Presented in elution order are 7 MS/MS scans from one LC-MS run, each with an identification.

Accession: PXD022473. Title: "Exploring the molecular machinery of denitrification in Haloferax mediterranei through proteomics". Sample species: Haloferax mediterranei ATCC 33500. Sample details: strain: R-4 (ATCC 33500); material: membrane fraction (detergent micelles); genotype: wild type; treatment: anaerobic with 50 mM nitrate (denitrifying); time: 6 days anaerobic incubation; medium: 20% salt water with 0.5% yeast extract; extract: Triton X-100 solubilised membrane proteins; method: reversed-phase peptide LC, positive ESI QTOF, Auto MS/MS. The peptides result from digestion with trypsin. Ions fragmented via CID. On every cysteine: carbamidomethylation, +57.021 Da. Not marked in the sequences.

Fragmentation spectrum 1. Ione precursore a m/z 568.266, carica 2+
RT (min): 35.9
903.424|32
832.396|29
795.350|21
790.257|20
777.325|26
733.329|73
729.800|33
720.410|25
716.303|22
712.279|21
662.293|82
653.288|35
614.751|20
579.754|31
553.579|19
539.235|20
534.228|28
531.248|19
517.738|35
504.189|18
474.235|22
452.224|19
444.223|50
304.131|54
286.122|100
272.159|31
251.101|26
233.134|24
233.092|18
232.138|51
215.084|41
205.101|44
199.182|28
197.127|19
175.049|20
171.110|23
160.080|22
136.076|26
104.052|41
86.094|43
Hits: {"MTAVASMPDGR": "confident, 99%"}
Peaks accounted for:
| m/z | ion |
|---|---|
| 104.052 | immonium M |
| 205.101 | a2 |
| 215.084 | b2-H2O |
| 232.138 | y2 |
| 233.092 | b2 |
| 272.159 | internal TAV |
| 286.122 | b3-H2O |
| 304.131 | b3 |
| 444.223 | y4 |
| 452.224 | y9^2+ |
| 474.235 | b5 |
| 662.293 | y6 |
| 716.303 | y7-NH3 |
| 733.329 | y7 |
| 832.396 | y8 |
| 903.424 | y9 |

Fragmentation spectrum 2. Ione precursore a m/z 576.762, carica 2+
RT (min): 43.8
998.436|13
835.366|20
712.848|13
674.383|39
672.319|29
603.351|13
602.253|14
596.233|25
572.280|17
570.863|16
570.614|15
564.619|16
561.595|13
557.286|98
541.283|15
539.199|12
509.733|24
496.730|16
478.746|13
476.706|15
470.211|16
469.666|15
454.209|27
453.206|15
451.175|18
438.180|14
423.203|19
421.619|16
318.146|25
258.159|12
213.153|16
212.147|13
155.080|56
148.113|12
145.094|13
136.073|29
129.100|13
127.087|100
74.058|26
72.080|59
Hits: {"GPYYDPMGPR": "fairly confident, 90%"}
Peaks accounted for:
| m/z | ion |
|---|---|
| 127.087 | a2 |
| 136.073 | immonium Y |
| 155.080 | b2 |
| 318.146 | b3 |
| 557.286 | y5 |
| 596.233 | b5 |
| 672.319 | y6 |
| 835.366 | y7 |
| 998.436 | y8 |

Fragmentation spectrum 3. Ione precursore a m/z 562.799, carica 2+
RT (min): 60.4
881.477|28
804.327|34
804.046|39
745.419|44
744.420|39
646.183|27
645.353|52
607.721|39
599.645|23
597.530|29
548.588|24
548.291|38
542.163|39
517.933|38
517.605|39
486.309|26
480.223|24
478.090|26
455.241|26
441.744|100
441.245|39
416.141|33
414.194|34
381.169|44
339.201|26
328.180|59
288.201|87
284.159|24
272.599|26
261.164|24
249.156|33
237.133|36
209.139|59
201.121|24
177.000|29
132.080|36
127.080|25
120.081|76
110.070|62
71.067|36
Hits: {"GWHVLDEIR": "confident, 99%"}
Peaks accounted for:
| m/z | ion |
|---|---|
| 110.070 | immonium H |
| 288.201 | y2 |
| 381.169 | b3 |
| 441.245 | y7^2+ |
| 645.353 | y5 |
| 744.420 | y6 |
| 881.477 | y7 |

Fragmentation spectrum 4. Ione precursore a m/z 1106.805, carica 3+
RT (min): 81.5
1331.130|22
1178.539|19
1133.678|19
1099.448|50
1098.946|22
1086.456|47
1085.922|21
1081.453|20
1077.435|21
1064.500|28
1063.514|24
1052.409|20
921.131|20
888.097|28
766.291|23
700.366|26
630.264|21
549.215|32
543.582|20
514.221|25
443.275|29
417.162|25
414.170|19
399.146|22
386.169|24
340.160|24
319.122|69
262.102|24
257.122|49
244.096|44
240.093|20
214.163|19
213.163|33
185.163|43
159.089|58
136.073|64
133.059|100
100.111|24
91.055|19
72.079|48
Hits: {"IVVMEQSEFDSWYEQQEQQEQQTEGEN": "fairly confident, 90%"}
Peaks accounted for:
| m/z | ion |
|---|---|
| 72.079 | immonium V |
| 133.059 | y1 |
| 136.073 | immonium Y |
| 159.089 | immonium W |
| 185.163 | a2 |
| 213.163 | b2 |
| 244.096 | y2-H2O |
| 262.102 | y2 |
| 319.122 | y3 |
| 386.169 | internal EQQ |
| 417.162 | internal TEGE |
| 443.275 | b4 |
| 549.215 | y5 |
| 700.366 | b6 |
| 1063.514 | b9 |
| 1178.539 | b10 |

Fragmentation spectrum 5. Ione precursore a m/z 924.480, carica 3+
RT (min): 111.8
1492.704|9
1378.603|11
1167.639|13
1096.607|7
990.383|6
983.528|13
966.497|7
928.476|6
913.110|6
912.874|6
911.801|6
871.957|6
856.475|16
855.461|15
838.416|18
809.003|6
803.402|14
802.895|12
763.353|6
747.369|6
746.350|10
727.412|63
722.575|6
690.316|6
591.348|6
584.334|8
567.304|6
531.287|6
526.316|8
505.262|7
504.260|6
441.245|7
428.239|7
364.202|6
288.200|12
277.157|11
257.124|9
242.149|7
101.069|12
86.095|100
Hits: {"IYLDLEQDCIDLLALQQPVAGDLR": "fairly confident, 90%"}
Peaks accounted for:
| m/z | ion |
|---|---|
| 86.095 | immonium L/I |
| 101.069 | immonium Q |
| 242.149 | internal LQ |
| 257.124 | internal QQ |
| 277.157 | b2 |
| 288.200 | y2 |
| 364.202 | y7^2+ |
| 428.239 | y8^2+ |
| 441.245 | internal ALQQ |
| 505.262 | b4 |
| 531.287 | y5 |
| 584.334 | y11^2+ |
| 727.412 | y7 |
| 855.461 | y8 |
| 966.497 | y9-NH3 |
| 983.528 | y9 |
| 1096.607 | y10 |
| 1167.639 | y11 |
| 1378.603 | b11 |

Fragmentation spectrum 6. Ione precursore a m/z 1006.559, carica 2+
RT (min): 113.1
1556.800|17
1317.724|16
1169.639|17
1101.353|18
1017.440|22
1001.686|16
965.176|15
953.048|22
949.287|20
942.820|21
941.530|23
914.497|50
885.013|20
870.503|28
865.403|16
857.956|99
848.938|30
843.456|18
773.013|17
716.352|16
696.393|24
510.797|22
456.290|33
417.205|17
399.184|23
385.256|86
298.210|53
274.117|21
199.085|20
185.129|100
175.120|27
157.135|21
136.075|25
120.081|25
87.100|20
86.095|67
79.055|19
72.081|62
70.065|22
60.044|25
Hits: {"AILPTAEFDLASDVIAPLR": "confident, 99%"}
Peaks accounted for:
| m/z | ion |
|---|---|
| 60.044 | immonium S |
| 70.065 | immonium P |
| 72.081 | immonium V |
| 86.095 | immonium L/I |
| 120.081 | immonium F |
| 157.135 | a2 |
| 175.120 | y1 |
| 185.129 | b2 |
| 298.210 | b3 |
| 385.256 | y3 |
| 399.184 | internal PTAE |
| 456.290 | y4 |
| 696.393 | b7 |
| 843.456 | b8 |
| 848.938 | y16-H2O^2+ |
| 857.956 | y16^2+ |
| 870.503 | y8 |
| 914.497 | y17^2+ |
| 941.530 | y9 |
| 1169.639 | y11 |
| 1556.800 | b15 |

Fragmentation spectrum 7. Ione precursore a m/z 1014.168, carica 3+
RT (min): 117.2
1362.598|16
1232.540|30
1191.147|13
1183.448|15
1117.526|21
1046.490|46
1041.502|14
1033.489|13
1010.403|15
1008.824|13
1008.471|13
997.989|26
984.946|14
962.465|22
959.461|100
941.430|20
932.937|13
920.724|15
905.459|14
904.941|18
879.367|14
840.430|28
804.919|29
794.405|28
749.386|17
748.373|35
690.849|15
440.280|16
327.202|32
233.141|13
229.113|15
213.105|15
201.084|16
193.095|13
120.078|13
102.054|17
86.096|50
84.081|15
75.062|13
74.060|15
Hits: {"IPTLDGHLESVFADLAEDASPEDVAAAMR": "fairly confident, 90%"}
Peaks accounted for:
| m/z | ion |
|---|---|
| 74.060 | immonium T |
| 86.096 | immonium L/I |
| 102.054 | immonium E |
| 120.078 | immonium F |
| 690.849 | b13^2+ |
| 748.373 | b14^2+ |
| 804.919 | b15^2+ |
| 840.430 | b16^2+ |
| 904.941 | b17^2+ |
| 959.461 | y9 |
| 962.465 | b18^2+ |
| 997.989 | b19^2+ |
| 1008.471 | precursor-NH3^3+ |
| 1041.502 | b20^2+ |
| 1046.490 | y10 |
| 1117.526 | y11 |
| 1232.540 | y12 |